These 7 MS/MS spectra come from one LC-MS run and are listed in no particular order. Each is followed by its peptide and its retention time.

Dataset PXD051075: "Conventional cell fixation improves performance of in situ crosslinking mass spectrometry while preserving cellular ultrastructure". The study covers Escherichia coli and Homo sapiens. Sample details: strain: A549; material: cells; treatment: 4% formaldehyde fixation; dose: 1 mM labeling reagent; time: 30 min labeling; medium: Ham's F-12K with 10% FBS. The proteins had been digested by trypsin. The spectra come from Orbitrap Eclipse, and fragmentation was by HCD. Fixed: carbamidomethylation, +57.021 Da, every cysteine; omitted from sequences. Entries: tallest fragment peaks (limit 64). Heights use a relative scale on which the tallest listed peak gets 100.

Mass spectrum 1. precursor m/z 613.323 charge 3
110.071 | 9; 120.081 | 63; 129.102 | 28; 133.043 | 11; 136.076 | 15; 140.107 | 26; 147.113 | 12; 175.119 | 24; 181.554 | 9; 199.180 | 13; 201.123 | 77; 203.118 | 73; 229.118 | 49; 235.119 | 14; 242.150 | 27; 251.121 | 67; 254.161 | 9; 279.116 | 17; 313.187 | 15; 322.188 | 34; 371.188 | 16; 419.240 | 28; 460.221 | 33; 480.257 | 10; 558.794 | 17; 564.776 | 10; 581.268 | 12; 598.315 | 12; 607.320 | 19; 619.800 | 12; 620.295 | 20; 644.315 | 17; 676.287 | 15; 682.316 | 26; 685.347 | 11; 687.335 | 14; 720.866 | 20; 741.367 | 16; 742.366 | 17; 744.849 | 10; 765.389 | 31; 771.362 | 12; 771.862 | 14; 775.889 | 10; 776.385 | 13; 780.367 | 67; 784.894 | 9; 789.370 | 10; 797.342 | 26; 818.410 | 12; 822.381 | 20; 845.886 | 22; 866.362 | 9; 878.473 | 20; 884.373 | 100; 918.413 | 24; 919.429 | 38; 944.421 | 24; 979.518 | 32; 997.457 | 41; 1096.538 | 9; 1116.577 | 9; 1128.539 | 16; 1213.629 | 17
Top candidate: GVIQAIQK(+56.03)SDEGHPFR (highly likely, 90%)
What each peak is:
* 175.119 = y1+ +R
* 322.188 = y2+ +F
* 419.240 = y3+ +P
* 742.366 = y6+ +EGH
* 944.421 = y8+ +SD
* 1128.539 = y9+ +K(+56.03)
* 564.776 = y9++
* 685.347 = y11++ +IQ
* 720.866 = y12++ +A
* 784.894 = y13++ +Q
* 619.800 = y10-H2O++
* 620.295 = y10-NH3++
* 775.889 = y13-H2O++
* 776.385 = y13-NH3++
* 129.102 = a2+
* 607.320 = prec-H2O+++
* 313.187 = int IQA
* 110.071 = immonium H
* 120.081 = immonium F
Recorded at 96.3 min

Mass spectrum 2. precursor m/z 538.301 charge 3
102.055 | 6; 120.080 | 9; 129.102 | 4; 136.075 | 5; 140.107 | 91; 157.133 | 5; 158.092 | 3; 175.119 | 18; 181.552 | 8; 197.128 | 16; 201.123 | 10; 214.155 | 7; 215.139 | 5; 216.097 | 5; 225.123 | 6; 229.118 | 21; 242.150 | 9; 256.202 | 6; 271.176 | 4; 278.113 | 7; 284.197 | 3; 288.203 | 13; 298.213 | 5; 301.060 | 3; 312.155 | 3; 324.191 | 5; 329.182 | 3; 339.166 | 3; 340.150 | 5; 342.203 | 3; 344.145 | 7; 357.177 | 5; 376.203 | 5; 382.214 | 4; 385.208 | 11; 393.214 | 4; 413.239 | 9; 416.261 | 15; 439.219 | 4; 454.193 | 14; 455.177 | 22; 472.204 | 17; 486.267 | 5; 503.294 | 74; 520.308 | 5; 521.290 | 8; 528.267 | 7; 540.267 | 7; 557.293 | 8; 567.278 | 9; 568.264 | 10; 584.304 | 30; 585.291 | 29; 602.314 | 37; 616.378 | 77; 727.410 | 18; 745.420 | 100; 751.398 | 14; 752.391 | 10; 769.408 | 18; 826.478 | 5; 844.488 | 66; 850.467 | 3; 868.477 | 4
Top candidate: QLDDLK(+56.03)VELSQLR (highly likely, 90%)
What each peak is:
* 175.119 = y1+ +R
* 288.203 = y2+ +L
* 416.261 = y3+ +Q
* 503.294 = y4+ +S
* 616.378 = y5+ +L
* 745.420 = y6+ +E
* 844.488 = y7+ +V
* 242.150 = b2+ +QL
* 357.177 = b3+ +D
* 472.204 = b4+ +D
* 585.291 = b5+ +L
* 769.408 = b6+ +K(+56.03)
* 385.208 = b6++
* 868.477 = b7+ +V
* 158.092 = y1-NH3+
* 271.176 = y2-NH3+
* 486.267 = y4-NH3+
* 727.410 = y6-H2O+
* 826.478 = y7-H2O+
* 225.123 = b2-NH3+
* 339.166 = b3-H2O+
* 340.150 = b3-NH3+
* 454.193 = b4-H2O+
* 455.177 = b4-NH3+
* 567.278 = b5-H2O+
* 568.264 = b5-NH3+
* 751.398 = b6-H2O+
* 376.203 = b6-H2O++
* 850.467 = b7-H2O+
* 214.155 = a2+
* 329.182 = a3+
* 557.293 = a5+
* 201.123 = int LS
* 216.097 = int SQ
* 229.118 = int LD
* 256.202 = int K(+56.03)V-CO
* 284.197 = int K(+56.03)V
* 298.213 = int LK(+56.03)
* 324.191 = int VEL-H2O
* 342.203 = int VEL
* 344.145 = int LDD
* 413.239 = int DLK(+56.03)
* 528.267 = int DDLK(+56.03)
* 102.055 = immonium E
Recorded at 156.1 min

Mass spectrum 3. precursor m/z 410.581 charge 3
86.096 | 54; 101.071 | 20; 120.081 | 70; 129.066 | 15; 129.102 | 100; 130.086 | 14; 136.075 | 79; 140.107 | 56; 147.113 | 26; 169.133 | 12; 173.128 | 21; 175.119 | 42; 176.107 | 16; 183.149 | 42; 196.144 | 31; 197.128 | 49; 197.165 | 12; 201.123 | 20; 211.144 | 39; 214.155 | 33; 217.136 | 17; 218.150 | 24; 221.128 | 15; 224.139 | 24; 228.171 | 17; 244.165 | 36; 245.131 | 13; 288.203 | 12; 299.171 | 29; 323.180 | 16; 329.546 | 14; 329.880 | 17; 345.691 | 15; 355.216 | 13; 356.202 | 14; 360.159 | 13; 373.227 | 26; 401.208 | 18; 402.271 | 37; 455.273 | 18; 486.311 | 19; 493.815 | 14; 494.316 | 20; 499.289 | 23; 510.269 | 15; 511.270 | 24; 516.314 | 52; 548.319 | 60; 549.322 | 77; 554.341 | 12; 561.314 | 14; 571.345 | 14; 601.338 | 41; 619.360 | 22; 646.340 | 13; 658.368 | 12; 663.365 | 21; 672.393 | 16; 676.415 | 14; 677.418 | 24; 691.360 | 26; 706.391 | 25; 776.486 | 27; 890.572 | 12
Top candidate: KLMLDLNK(+56.03)AK (highly likely, 90%)
What each peak is:
* 147.113 = y1+ +K
* 218.150 = y2+ +A
* 402.271 = y3+ +K(+56.03)
* 516.314 = y4+ +N
* 373.227 = b3+ +KLM
* 486.311 = b4+ +L
* 601.338 = b5+ +D
* 129.102 = y1-H2O+
* 130.086 = y1-NH3+
* 201.123 = y2-NH3+
* 499.289 = y4-NH3+
* 355.216 = b3-H2O+
* 356.202 = b3-NH3+
* 360.159 = int MLD
* 86.096 = immonium L/I
Recorded at 76.9 min

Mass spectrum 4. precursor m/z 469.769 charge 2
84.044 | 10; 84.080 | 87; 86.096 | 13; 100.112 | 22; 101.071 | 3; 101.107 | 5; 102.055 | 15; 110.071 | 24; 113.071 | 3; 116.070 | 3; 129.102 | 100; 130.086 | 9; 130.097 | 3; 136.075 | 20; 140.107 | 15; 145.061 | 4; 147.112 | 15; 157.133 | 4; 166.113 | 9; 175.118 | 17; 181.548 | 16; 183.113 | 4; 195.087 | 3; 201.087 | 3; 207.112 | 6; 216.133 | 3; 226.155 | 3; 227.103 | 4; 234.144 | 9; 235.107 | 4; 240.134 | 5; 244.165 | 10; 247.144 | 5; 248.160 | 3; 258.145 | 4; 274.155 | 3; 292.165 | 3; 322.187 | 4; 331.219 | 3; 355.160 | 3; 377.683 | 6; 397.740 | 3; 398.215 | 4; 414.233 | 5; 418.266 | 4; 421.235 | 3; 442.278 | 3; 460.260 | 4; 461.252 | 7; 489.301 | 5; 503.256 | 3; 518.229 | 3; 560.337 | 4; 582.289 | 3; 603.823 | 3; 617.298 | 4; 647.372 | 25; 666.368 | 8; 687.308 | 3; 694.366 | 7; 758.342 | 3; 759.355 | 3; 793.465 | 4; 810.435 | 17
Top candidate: KYSAAK(+56.03)SK (highly likely, 90%)
What each peak is:
* 147.112 = y1+ +K
* 234.144 = y2+ +S
* 418.266 = y3+ +K(+56.03)
* 489.301 = y4+ +A
* 560.337 = y5+ +A
* 647.372 = y6+ +S
* 810.435 = y7+ +Y
* 292.165 = b2+ +KY
* 129.102 = y1-H2O+
* 130.086 = y1-NH3+
* 216.133 = y2-H2O+
* 274.155 = b2-H2O+
* 503.256 = b5-H2O+
* 101.107 = a1+
* 461.252 = prec-NH3++
* 414.233 = int SAAK(+56.03)
* 84.080 = immonium K-NH3
* 136.075 = immonium Y
Recorded at 7.1 min

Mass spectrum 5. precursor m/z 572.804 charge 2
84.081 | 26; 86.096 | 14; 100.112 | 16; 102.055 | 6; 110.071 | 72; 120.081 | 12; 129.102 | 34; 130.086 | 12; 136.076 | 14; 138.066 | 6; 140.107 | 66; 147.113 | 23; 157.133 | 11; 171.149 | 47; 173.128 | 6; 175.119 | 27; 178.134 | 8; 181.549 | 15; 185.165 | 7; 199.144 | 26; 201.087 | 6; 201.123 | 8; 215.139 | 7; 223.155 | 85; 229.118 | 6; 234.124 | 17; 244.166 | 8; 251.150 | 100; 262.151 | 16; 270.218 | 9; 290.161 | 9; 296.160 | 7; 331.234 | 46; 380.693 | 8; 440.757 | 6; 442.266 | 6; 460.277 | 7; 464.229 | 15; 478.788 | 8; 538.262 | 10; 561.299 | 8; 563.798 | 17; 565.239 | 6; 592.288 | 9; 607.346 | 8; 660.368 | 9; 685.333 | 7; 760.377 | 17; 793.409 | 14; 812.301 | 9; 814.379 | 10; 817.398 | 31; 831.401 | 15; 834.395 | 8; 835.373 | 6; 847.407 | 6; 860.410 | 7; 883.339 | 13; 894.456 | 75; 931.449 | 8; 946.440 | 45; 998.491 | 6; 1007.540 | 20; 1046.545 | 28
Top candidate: HLTGEFEK(+56.03)K (highly likely, 90%)
What each peak is:
* 147.113 = y1+ +K
* 331.234 = y2+ +K(+56.03)
* 460.277 = y3+ +E
* 607.346 = y4+ +F
* 793.409 = y6+ +GE
* 894.456 = y7+ +T
* 1007.540 = y8+ +L
* 251.150 = b2+ +HL
* 538.262 = b5+ +TGE
* 685.333 = b6+ +F
* 814.379 = b7+ +E
* 998.491 = b8+ +K(+56.03)
* 129.102 = y1-H2O+
* 130.086 = y1-NH3+
* 442.266 = y3-H2O+
* 223.155 = a2+
* 563.798 = prec-H2O++
* 215.139 = int LT
* 84.081 = immonium K-NH3
* 86.096 = immonium L/I
* 102.055 = immonium E
* 110.071 = immonium H
* 120.081 = immonium F
Recorded at 39.2 min

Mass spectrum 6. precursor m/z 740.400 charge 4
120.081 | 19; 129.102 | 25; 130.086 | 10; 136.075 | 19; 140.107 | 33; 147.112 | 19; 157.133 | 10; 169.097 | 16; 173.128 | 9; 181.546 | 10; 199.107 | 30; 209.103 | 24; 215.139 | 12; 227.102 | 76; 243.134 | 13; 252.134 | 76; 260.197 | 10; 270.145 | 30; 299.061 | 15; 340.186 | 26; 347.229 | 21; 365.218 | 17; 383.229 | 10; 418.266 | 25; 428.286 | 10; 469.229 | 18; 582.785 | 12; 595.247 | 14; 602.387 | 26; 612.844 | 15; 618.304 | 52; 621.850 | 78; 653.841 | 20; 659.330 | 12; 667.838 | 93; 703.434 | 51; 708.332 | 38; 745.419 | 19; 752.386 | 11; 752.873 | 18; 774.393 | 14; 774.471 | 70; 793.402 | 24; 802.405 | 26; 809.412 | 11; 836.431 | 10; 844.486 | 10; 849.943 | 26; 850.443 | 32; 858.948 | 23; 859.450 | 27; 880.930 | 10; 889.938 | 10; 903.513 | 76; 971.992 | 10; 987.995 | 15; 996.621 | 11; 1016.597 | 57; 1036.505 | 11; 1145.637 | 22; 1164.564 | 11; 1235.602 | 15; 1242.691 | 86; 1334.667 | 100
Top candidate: AHEEQLKEAQAVPATLPELEATK(+56.03)ASLK (highly likely, 90%)
What each peak is:
* 147.112 = y1+ +K
* 260.197 = y2+ +L
* 347.229 = y3+ +S
* 418.266 = y4+ +A
* 602.387 = y5+ +K(+56.03)
* 703.434 = y6+ +T
* 774.471 = y7+ +A
* 903.513 = y8+ +E
* 1016.597 = y9+ +L
* 1145.637 = y10+ +E
* 1242.691 = y11+ +P
* 621.850 = y11++
* 209.103 = b2+ +AH
* 595.247 = b5+ +EEQ
* 708.332 = b6+ +L
* 836.431 = b7+ +K
* 1036.505 = b9+ +EA
* 1164.564 = b10+ +Q
* 582.785 = b10++
* 1235.602 = b11+ +A
* 618.304 = b11++
* 1334.667 = b12+ +V
* 667.838 = b12++
* 802.405 = b15++ +PAT
* 858.948 = b16++ +L
* 971.992 = b18++ +PE
* 129.102 = y1-H2O+
* 130.086 = y1-NH3+
* 612.844 = y11-H2O++
* 659.330 = b12-NH3++
* 793.402 = b15-H2O++
* 849.943 = b16-H2O++
* 850.443 = b16-NH3++
* 169.097 = int PA
* 199.107 = int PE-CO
* 215.139 = int TL
* 227.102 = int PE
* 243.134 = int EL
* 252.134 = int PAT-H2O
* 270.145 = int PAT
* 340.186 = int LPE
* 383.229 = int PATL
* 469.229 = int PELE
* 859.450 = b16++ iso1
Recorded at 127.8 min

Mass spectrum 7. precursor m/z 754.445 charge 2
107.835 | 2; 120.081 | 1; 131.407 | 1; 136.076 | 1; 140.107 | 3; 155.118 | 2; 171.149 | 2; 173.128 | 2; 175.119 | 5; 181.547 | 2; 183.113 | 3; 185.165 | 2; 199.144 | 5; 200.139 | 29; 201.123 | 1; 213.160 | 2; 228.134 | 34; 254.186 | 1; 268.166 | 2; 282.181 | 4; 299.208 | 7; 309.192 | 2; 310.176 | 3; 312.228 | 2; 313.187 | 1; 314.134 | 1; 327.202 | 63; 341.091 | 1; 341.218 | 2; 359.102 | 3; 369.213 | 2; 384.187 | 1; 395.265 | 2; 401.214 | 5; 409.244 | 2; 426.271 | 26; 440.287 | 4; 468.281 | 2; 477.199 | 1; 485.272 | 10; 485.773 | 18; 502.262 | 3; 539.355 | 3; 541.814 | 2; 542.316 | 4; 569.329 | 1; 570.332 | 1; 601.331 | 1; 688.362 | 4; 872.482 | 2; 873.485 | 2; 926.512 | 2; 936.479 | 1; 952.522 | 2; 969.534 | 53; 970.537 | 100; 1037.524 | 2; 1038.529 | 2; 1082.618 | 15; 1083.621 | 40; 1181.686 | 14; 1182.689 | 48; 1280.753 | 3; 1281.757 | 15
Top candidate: NLVVIPK(+56.03)SVTPER (highly likely, 90%)
What each peak is:
* 175.119 = y1+ +R
* 401.214 = y3+ +PE
* 502.262 = y4+ +T
* 601.331 = y5+ +V
* 688.362 = y6+ +S
* 872.482 = y7+ +K(+56.03)
* 969.534 = y8+ +P
* 485.272 = y8++
* 1082.618 = y9+ +I
* 541.814 = y9++
* 1181.686 = y10+ +V
* 1280.753 = y11+ +V
* 228.134 = b2+ +NL
* 327.202 = b3+ +V
* 426.271 = b4+ +V
* 539.355 = b5+ +I
* 384.187 = y3-NH3+
* 309.192 = b3-H2O+
* 310.176 = b3-NH3+
* 409.244 = b4-NH3+
* 200.139 = a2+
* 299.208 = a3+
* 171.149 = int VV-CO
* 173.128 = int VT-CO
* 183.113 = int VT-H2O
* 185.165 = int LV-CO
* 199.144 = int VV
* 201.123 = int VT
* 213.160 = int LV
* 254.186 = int PK(+56.03)-CO
* 282.181 = int PK(+56.03)
* 312.228 = int LVV
* 369.213 = int PK(+56.03)S
* 395.265 = int IPK(+56.03)
* 468.281 = int PK(+56.03)SV
* 569.329 = int PK(+56.03)SVT
Recorded at 110.8 min